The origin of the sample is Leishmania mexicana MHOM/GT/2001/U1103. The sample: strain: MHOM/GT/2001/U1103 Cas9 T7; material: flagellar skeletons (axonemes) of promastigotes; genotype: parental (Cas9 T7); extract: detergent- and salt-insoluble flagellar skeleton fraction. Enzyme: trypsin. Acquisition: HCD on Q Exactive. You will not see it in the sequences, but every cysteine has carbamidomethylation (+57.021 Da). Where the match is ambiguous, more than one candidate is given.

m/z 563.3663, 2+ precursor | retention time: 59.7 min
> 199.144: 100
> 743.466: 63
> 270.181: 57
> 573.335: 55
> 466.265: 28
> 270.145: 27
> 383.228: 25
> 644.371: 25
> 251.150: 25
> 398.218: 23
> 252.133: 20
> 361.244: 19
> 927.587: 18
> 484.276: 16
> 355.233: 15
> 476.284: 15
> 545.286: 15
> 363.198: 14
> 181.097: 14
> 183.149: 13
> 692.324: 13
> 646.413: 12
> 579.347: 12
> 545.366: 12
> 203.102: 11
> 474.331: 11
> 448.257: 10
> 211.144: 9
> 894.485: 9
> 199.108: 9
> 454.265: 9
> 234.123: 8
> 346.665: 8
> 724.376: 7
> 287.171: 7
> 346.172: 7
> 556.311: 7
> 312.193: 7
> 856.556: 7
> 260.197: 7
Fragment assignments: y2+ = 260.197, y3+ = 361.244, y4+ = 474.331, y5+ = 545.366, y6+ = 646.413, y7+ = 743.466, y8+ = 856.556, y9+ = 927.587, b2+ = 199.144, b3+ = 270.181, int(PTA-H2O) = 252.133, int(PTA) = 270.145, int(LPT) = 312.193, int(ALPT) = 383.228, int(PTALT) = 484.276
Leading candidate: VVALPTALTLK [confident, 99%]
Modifications: none; Elemental formula: C53H96N12O14; Explained intensity: 52%; Bonds covered: 8 of 10; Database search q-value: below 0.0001; Source protein: Flagellar attachment zone protein 1 conserved domain-containing protein (LMXM_26_1960, E9AYH6); Residues: 58-68; Measured neutral mass: 1124.718 Da
Probable second peptide in the scan: LHFFM[+15.9949]M[+15.9949]GFAPLTSR/3 at m/z 562.94, with b2+ = 251.150, y3+ = 363.198, b3+ = 398.218, y4+ = 476.284, b4+ = 545.286, y5+ = 573.335, y6+ = 644.371, b5+ = 692.324